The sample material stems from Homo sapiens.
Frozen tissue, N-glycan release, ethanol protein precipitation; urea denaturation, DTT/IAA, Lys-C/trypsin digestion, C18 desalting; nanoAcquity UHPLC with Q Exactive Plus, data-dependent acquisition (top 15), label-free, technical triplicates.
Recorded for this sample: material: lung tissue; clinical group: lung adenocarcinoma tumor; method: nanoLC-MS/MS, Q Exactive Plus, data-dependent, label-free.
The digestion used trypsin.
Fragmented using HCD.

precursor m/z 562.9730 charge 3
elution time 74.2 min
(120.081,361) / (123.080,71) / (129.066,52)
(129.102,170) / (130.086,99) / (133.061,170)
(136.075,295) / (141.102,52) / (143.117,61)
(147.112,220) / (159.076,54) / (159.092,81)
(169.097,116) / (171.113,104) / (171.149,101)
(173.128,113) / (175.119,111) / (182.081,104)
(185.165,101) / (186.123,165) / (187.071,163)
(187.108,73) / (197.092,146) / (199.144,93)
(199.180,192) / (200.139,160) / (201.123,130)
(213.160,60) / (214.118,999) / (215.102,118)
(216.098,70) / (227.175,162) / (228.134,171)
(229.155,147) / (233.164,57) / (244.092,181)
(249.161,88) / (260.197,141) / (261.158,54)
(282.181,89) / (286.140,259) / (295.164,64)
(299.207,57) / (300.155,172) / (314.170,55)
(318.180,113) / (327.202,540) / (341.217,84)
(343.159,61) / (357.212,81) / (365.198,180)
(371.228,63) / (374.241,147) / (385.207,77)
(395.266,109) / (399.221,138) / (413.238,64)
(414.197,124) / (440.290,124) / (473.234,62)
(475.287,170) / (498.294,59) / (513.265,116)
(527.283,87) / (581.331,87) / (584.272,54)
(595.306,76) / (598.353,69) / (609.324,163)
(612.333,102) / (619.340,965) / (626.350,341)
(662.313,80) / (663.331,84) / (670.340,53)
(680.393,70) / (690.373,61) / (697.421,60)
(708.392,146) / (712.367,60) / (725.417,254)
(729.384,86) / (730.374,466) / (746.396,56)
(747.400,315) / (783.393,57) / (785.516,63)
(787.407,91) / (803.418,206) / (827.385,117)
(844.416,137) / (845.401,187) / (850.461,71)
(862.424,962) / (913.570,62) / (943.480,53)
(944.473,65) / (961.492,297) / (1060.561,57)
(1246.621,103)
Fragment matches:
y1 147.112
y2 260.197
y3 374.241
y4 475.287
y6 619.340
y7 747.400
y8 862.424
y9 961.492
y10 1060.561
y11(2+) 595.306
y12 1246.621
b2 214.118
b3 327.202
b4 440.290
b6 626.350
b7 725.417
y1-H2O 129.102
y1-NH3 130.086
y3-NH3 357.212
y7-H2O 729.384
y7-NH3 730.374
y7-H2O(2+) 365.198
y8-H2O 844.416
y8-NH3 845.401
y9-H2O 943.480
y9-NH3 944.473
b2-NH3 197.092
b6-NH3 609.324
b7-NH3 708.392
a2 186.123
a3 299.207
a6 598.353
a7 697.421
int IG-CO 143.117
int GE-CO 159.076
int IG 171.113
int VV-CO 171.149
int GE 187.071
int VD-CO 187.108
int VV 199.144
int II-CO 199.180
int NI-CO 200.139
int VD 215.102
int TN 216.098
int II 227.175
int NI 228.134
int DQ 244.092
int GEV 286.140
int IGE 300.155
int VVD 314.170
int NII 341.217
int VDQ 343.159
int GEVV 385.207
int IGEV 399.221
int IIGE 413.238
Top candidate: VNIIGEVVDQGSTNLK selected as M+1
Confidence in the match: high, 90%
Molecular formula: C72H124N20O26 | Theoretical neutral mass: 1684.8996 Da | Matched intensity: 71% | Backbone bonds with an ion: 13 of 15 | Protein's organism: Homo sapiens | Order taken from the database: V1-N2, G11-S12